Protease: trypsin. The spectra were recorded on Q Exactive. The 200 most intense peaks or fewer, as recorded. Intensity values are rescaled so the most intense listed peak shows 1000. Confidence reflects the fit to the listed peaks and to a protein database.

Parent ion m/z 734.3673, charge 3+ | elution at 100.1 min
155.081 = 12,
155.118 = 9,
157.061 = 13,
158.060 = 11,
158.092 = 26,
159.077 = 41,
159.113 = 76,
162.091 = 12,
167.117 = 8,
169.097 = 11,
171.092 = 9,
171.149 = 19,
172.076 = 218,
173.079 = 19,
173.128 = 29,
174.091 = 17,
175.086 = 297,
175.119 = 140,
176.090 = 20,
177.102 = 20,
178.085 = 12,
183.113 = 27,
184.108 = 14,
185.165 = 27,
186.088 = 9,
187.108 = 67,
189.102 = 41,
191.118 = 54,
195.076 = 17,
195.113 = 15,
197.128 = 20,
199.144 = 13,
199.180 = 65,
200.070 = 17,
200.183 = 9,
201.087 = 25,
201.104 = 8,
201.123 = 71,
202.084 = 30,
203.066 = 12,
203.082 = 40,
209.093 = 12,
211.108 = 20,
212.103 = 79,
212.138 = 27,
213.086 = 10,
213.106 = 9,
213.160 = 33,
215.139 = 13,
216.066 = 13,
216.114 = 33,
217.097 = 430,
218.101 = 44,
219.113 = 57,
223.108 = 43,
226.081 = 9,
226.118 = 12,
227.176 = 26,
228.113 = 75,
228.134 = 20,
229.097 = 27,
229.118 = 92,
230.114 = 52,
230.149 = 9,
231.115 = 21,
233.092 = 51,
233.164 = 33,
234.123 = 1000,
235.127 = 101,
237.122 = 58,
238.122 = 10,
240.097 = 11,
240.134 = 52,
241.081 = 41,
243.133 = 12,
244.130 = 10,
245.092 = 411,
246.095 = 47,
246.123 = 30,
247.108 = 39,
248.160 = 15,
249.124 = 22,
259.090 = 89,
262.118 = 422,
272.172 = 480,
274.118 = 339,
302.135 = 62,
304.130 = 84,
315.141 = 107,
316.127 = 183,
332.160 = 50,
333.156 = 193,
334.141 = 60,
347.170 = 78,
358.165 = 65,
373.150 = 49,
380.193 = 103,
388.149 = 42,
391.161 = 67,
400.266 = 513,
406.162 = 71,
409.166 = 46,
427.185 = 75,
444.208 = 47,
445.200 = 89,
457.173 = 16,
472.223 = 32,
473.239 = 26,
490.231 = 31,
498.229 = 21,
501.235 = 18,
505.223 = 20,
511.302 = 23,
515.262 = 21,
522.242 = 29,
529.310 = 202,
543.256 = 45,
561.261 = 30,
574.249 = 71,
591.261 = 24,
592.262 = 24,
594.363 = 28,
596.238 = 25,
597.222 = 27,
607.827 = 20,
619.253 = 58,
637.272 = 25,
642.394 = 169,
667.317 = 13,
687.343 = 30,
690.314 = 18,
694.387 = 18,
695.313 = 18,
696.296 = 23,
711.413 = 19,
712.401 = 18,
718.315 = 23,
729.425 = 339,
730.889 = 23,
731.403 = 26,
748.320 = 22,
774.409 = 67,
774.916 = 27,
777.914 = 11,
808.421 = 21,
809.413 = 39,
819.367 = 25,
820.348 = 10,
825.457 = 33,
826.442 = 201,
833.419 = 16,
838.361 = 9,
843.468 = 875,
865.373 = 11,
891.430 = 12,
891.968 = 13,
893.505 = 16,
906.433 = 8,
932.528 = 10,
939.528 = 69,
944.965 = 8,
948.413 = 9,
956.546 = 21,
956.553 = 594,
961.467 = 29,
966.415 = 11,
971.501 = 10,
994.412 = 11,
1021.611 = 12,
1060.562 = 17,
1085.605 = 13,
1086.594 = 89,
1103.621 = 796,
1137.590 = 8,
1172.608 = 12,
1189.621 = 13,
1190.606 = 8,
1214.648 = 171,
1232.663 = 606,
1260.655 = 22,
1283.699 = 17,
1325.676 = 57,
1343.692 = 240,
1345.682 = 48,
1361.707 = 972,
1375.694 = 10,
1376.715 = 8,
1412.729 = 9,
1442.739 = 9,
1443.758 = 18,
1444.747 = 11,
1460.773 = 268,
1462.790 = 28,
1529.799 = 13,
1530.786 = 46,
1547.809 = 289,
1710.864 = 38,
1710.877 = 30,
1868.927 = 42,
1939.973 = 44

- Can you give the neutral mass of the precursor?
  Computed: 2200.080 Da. Method: (m/z − 1.00728) × 3.

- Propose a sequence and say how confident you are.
  1) NFAGTYSVEEFINSLEKPR (prob. 0.99)

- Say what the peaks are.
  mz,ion
158.092,y1-NH3
159.077,internal GT
159.113,internal SV-CO
169.097,internal SV-H2O
173.128,internal SL-CO
175.119,y1
183.113,internal SL-H2O
187.108,internal SV
191.118,internal FA-CO
201.123,internal SL
202.084,internal NS
211.108,internal VE-H2O
212.103,internal AGT-H2O
213.106,internal AGT-H2O 13C
215.139,internal LE-CO
219.113,internal FA
228.134,internal IN
229.118,internal VE
230.114,internal AGT
234.123,a2
235.127,a2 13C
241.081,internal EE-H2O
243.133,internal LE
245.092,b2-NH3
246.095,b2-NH3 13C
259.090,internal EE
262.118,b2
272.172,y2
315.141,b3-H2O
316.127,b3-NH3
333.156,b3
373.150,b4-NH3
388.149,internal EEF-H2O
400.266,y3
406.162,internal EEF
444.208,internal NSLE
511.302,y4-H2O
529.310,y4
607.827,y10-H2O^2+
642.394,y5
711.413,y6-H2O
712.401,y6-NH3
729.425,y6
730.889,y12^2+
774.409,y13^2+
774.916,y13^2+ 13C
825.457,y7-H2O
826.442,y7-NH3
843.468,y7
939.528,y8-NH3
956.553,y8
1085.605,y9-H2O
1086.594,y9-NH3
1103.621,y9
1214.648,y10-H2O
1232.663,y10
1343.692,y11-H2O
1361.707,y11
1443.758,y12-NH3
1460.773,y12
1529.799,y13-H2O
1530.786,y13-NH3
1547.809,y13
1710.864,y14
1868.927,y16
1939.973,y17
Probable co-eluting peptide: QEGNQGVLTVEVEAAEFDKALDKAFTK, charge 4, m/z 735.13; its peaks: y2 248.160, y5 594.363, y8 893.505, y9 1021.611, y11 1283.699